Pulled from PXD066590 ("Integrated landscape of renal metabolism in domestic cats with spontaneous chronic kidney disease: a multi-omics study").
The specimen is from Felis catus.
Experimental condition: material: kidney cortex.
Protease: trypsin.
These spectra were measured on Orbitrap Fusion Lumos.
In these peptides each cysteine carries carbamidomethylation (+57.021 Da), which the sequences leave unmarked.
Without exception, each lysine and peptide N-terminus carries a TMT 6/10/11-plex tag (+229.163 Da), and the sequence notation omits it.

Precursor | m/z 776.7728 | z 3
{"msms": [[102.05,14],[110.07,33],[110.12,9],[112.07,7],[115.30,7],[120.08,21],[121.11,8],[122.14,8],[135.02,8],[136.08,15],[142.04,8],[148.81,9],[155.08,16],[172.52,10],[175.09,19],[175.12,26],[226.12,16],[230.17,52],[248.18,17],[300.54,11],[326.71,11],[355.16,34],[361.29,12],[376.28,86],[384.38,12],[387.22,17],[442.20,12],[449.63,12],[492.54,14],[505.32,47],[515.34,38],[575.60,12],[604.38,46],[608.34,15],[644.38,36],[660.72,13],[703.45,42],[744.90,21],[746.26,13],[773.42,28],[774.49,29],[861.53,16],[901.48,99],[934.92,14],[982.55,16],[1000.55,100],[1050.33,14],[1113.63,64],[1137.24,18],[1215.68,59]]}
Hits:
1. SVVEEQVLPGAESAVVEK | confident
PTMs: only the fixed ones; Theoretical neutral mass: 2327.2990 Da; Backbone bonds with an ion: 12 of 17; Taxon: Felis catus; Order not fixed by the main ion series: S1-V3, P9-E12
Fragment assignments:
m/z 1000.55: b(7)+
m/z 901.48: b(6)+
m/z 376.28: y(1)+
m/z 1113.63: b(8)+
m/z 1215.68: y(10)+
m/z 230.17: tag ion
m/z 505.32: y(2)+
m/z 604.38: y(3)+
m/z 703.45: y(4)+
m/z 515.34: b(3)+
m/z 644.38: b(4)+
m/z 355.16: internal-PGAE
m/z 774.49: y(5)+
m/z 773.42: b(5)+
m/z 226.12: internal-PGA
m/z 861.53: y(6)+
m/z 155.08: internal-PG
m/z 982.55: b(7)-H2O+
m/z 608.34: y(10)++
m/z 102.05: Imm-E